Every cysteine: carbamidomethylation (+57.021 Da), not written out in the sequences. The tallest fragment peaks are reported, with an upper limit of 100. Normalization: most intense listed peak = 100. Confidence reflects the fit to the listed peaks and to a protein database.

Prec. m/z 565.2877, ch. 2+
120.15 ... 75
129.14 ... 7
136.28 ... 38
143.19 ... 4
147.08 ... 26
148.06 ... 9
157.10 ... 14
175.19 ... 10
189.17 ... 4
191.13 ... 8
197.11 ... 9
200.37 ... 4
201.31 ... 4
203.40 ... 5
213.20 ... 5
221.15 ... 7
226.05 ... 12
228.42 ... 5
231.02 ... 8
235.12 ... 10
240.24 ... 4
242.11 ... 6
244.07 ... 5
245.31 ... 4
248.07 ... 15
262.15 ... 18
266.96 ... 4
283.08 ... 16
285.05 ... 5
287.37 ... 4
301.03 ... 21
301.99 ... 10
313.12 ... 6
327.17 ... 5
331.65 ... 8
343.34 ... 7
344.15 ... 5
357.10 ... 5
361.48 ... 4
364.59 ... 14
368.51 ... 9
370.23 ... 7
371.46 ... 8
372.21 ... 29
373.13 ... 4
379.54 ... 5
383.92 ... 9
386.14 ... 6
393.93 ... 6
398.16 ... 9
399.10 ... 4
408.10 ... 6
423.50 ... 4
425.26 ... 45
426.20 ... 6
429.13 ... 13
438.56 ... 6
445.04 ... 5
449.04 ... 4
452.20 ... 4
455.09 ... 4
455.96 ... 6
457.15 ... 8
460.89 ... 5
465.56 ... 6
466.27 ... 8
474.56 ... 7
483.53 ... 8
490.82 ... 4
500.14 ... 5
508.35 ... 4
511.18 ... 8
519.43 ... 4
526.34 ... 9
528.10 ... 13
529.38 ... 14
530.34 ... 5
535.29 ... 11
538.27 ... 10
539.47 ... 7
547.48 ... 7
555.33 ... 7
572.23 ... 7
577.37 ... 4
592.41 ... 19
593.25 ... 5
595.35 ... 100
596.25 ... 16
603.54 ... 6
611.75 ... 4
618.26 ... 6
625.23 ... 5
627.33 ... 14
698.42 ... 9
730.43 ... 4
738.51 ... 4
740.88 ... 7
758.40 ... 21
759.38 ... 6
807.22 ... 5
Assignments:
175.19,y1
262.15,y2
425.26,y3
538.27,y4
595.35,y5
758.40,y6
372.21,b3
535.29,b4
592.41,b5
157.10,y1-H2O
577.37,y5-H2O
197.11,a2
120.15,F immonium
136.28,Y immonium
373.13,b3 M+1
426.20,y3 M+1
593.25,b5 M+1
596.25,y5 M+1
759.38,y6 M+1
Top hit: (pyro)-QLFYGLYSR
Estimated probability: 99%
Other possibilities: none found
PTMs: cyclisation to pyroglutamate on the N-terminus; Chemical formula: C55H76N12O14; Mass error: +0.4 ppm; Intensity explained: 43%; Cleavages seen: 6 of 8; Precursor neutral mass: 1128.561 Da

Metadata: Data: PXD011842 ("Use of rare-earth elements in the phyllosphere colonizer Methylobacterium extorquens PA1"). The sample was prepared from Methylorubrum extorquens PA1. Conditions of this sample: strain: PA1; material: bacterial cells. Proteins were proteolysed with trypsin. Mass spectrometer Orbitrap Fusion, fragmentation HCD. Low-resolution MS/MS; allow 0.5 m/z on fragment masses.